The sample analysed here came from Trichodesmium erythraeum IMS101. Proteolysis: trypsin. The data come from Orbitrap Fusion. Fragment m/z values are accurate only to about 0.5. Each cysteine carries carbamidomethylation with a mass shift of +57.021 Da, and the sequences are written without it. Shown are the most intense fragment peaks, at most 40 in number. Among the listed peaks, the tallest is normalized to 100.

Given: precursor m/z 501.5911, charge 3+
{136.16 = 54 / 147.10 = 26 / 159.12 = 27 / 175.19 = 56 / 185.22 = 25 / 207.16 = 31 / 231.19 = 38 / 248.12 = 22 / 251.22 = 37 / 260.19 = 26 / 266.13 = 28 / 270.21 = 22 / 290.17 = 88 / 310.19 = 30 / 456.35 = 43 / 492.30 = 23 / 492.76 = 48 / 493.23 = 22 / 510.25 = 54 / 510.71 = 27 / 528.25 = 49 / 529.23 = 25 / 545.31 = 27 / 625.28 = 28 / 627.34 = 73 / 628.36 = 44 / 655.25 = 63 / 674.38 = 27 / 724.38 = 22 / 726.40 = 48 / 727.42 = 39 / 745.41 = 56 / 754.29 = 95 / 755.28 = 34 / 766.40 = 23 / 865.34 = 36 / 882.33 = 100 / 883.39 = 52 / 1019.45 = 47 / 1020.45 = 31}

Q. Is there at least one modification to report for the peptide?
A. No, none to report.

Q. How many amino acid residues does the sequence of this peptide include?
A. 13 residues in total.

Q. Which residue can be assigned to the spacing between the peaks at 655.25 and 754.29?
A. A gap of 99.04 fits valine (V), residue mass 99.07.

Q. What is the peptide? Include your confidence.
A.
1. TGLVLHQVSYDDR, confident, 99%

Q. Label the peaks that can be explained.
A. y7 = 882.33 | y6 = 754.29 | y2 = 290.17 | y5 = 655.25 | y1 = 175.19 | y8^2+ = 510.25 | imm(Y) = 136.16 | y7 isotope = 883.39 | y8 = 1019.45 | y6 isotope = 755.28 | y8 isotope = 1020.45 | b2 = 159.12

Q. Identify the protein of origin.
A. Amine oxidase (Tery_1383, Q115Y4), residues 280 to 292.